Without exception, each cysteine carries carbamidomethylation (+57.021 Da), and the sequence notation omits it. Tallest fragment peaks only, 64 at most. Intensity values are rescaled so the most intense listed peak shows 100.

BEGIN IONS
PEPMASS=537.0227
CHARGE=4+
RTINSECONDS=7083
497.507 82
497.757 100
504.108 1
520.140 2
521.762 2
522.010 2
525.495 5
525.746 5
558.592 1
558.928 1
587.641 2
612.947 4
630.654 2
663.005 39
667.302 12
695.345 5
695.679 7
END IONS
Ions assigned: y14^3 at 587.641 | y15^3 at 630.654 | y16^3 at 663.005 | y16^4 at 497.507 | y16^4 iso1 at 497.757
Rank 1: ASPEMSDRIQQLEREISR [0.60]; something unlisted [0.40]

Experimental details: The origin of the sample is Mus musculus. Conditions of this sample: run type: fraction series; strain: C57BL/6; material: hippocampus; extract: synaptosome fraction; treatment: DSSO cross-linking; fraction: SCX fraction 19. For digestion, trypsin was used. Peptides were fragmented with CID and the spectra were recorded on LTQ Orbitrap Elite.